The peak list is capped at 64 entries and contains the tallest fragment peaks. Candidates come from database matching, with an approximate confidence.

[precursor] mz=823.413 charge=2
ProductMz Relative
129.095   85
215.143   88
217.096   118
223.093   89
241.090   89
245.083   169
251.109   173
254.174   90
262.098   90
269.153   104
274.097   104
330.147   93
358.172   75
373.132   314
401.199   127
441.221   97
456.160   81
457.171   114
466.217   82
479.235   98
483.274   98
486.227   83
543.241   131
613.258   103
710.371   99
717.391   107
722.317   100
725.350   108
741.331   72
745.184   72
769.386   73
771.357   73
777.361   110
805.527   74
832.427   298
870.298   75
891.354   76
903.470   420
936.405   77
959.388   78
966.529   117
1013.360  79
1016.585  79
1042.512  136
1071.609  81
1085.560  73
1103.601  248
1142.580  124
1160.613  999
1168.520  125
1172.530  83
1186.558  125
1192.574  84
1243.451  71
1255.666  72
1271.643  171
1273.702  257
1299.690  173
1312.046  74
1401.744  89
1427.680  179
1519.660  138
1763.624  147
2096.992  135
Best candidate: DEQLGSIADRTIQEA (confidence 0.99)
Modified residues: none; Monoisotopic mass: 1644.7955 Da; Matched intensity: 53%; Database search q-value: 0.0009; Taxon: Homo sapiens; Neutral mass: 1644.811 Da
Fragment ions: 717.391 [y6], 832.427 [y7], 903.470 [y8], 1016.585 [y9], 1103.601 [y10], 1160.613 [y11], 1273.702 [y12], 1401.744 [y13], 245.083 [b2], 373.132 [b3], 486.227 [b4], 543.241 [b5], 1085.560 [b10], 1186.558 [b11], 1299.690 [b12], 1427.680 [b13], 330.147 [y3-NH3], 1142.580 [y11-H2O], 1255.666 [y12-H2O], 613.258 [b6-NH3], 725.350 [b7-H2O], 1168.520 [b11-H2O], 215.143 [internal-TI]

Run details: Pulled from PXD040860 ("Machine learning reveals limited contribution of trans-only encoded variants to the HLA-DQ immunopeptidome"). The biological material was derived from Homo sapiens. Experimental condition: run type: fraction series; strain: IHW09063; material: HLA-homozygous B lymphoblastoid cells; medium: RPMI with 15% fetal bovine serum and sodium pyruvate; extract: HLA-DQ-bound peptides (SPVL3 antibody affinity eluate); fraction: RP-HPLC fraction 20. Undigested sample; no protease applied. The instrument used was TripleTOF 5600.